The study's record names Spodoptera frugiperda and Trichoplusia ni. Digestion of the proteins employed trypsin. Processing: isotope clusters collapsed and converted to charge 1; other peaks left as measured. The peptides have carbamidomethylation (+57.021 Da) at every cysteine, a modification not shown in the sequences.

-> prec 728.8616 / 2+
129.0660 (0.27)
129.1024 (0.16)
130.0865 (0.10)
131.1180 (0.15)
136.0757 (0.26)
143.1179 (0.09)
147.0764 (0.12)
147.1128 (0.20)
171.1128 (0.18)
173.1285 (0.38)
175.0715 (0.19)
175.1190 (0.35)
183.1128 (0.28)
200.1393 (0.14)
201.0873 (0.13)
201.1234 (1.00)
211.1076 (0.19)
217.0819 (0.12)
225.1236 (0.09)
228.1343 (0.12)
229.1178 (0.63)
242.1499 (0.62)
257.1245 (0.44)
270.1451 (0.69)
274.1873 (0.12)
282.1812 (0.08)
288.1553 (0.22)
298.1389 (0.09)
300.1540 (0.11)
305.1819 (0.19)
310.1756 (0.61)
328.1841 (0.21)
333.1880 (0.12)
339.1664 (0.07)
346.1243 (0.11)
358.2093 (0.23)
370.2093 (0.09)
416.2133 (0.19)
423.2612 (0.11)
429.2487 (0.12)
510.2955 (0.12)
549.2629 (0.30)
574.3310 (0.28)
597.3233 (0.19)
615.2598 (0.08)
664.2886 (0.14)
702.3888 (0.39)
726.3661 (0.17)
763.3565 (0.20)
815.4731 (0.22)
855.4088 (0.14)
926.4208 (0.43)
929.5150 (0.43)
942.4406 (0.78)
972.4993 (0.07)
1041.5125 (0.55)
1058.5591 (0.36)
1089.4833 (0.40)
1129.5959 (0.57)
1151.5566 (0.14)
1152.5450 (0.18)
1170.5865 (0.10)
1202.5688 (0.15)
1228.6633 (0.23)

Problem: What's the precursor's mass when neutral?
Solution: In daltons, 1455.709, from (m/z − 1.00728) × 2.

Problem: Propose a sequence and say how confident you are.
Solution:
* SSLQVSEESSLYK (prob. 0.99)

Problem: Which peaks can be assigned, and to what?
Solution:
942.4406  y8
270.1451  b3-H2O
310.1756  y2
1041.5125  y9
136.0757  immonium Y
288.1553  b3
147.1128  y1
416.2133  b4
597.3233  y5
175.0715  b2
1152.5450  y10-NH3
726.3661  y6
129.1024  y1-H2O
1151.5566  y10-H2O
855.4088  y7
510.2955  y4
147.0764  a2
346.1243  internal-SEE
423.2612  y3
130.0865  y1-NH3

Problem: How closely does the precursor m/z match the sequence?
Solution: The calculated m/z comes out at 728.8619, for an error of -0.5 ppm.

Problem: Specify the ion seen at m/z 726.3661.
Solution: The peak at m/z 726.3661 is the ion y6, which here means the last 6 residues (ESSLYK), charge 1+.

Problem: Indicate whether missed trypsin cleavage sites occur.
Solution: No missed cleavages.

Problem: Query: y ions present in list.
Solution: y1, y2, y3, y4, y5, y6, y7, y8 and y9.